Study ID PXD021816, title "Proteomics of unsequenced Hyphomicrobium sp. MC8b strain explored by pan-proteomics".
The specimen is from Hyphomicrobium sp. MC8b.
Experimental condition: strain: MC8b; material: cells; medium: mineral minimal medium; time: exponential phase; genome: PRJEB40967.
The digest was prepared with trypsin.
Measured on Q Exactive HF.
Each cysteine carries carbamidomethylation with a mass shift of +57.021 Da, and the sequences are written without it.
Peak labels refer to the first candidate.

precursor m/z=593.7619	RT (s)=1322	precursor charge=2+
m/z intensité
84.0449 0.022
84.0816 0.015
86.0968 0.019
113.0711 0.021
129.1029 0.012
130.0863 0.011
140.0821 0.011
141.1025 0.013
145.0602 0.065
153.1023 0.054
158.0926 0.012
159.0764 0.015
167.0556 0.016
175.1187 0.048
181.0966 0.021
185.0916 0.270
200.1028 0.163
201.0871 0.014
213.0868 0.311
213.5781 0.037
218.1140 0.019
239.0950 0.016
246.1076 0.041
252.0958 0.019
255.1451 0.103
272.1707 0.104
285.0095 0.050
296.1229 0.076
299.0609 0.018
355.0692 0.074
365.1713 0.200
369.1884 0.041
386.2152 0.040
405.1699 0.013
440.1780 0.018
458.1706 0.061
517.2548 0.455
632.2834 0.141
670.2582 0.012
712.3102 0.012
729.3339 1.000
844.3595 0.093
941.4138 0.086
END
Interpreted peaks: 145.0602 b2, 158.0926 y1-NH3, 159.0764 GT internal, 175.1187 y1, 185.0916 PD-CO internal, 213.0868 PD internal, 218.1140 a3, 246.1076 b3, 255.1451 y2-NH3, 272.1707 y2, 365.1713 y6²⁺, 369.1884 y3-NH3, 386.2152 y3, 440.1780 b5-H2O, 458.1706 PDMN internal, 517.2548 y4, 632.2834 y5, 670.2582 b7, 712.3102 y6-NH3, 729.3339 y6, 844.3595 y7, 941.4138 y8
Peptide call: SGTPDPDMNPR (0.99)
Mods: none
Chemical formula: C47H75N15O19S
Calculated monoisotopic mass: 1185.5084 Da
Share of listed intensity explained: 82%
Bonds covered: 9 of 10
Order not shown by the fragments: S1-G2